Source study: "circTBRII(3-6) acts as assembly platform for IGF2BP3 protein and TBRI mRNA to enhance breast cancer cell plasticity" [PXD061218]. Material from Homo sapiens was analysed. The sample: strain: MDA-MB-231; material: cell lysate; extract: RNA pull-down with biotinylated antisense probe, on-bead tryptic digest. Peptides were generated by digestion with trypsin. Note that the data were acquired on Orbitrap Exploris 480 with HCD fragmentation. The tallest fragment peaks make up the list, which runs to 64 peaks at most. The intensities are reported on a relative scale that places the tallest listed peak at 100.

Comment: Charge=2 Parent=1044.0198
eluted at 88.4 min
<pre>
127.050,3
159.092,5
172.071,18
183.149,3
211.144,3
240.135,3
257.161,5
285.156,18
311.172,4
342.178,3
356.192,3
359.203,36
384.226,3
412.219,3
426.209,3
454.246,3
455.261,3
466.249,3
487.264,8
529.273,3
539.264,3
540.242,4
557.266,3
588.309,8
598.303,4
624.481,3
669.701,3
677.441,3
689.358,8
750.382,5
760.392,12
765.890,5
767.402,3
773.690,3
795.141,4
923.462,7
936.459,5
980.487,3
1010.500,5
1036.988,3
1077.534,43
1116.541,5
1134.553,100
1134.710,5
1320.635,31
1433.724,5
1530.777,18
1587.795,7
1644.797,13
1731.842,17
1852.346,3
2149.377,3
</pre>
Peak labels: 359.20: y3 +PSR; 487.26: y4 +Q; 588.31: y5 +T; 689.36: y6 +T; 760.39: y7 +A; 923.46: y8 +Y; 980.49: y9 +G; 1077.53: y10 +P; 539.26: y10++; 1134.55: y11 +G; 1320.64: y12 +W; 1433.72: y13 +L; 1530.78: y14 +P; 765.89: y14++; 1587.80: y15 +G; 1644.80: y16 +G; 1731.84: y17 +S; 172.07: b2 +GN; 285.16: b3 +L; 356.19: b4 +A; 557.27: b7 +SGG; 767.40: b9 +PL; 1010.50: b11 +WG; 342.18: y3-NH3; 1116.54: y11-H2O; 540.24: b7-NH3; 750.38: b9-NH3; 936.46: b10-NH3; 257.16: a3; 529.27: a7; 183.15: int. PL-CO; 211.14: int. PL; 454.25: int. GPLW; 159.09: Imm-W
Putative peptide: GNLASGGPLWGPGYATTQPSR
Posterior probability: 0.99
Alternatives: -
Modifications: none | Calculated monoisotopic mass: 2086.0232 Da | Precursor error: +0.9 ppm | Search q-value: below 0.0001 | Observed mass: 2086.025 Da | Stretches of unproven order: G1-N2, P19-R21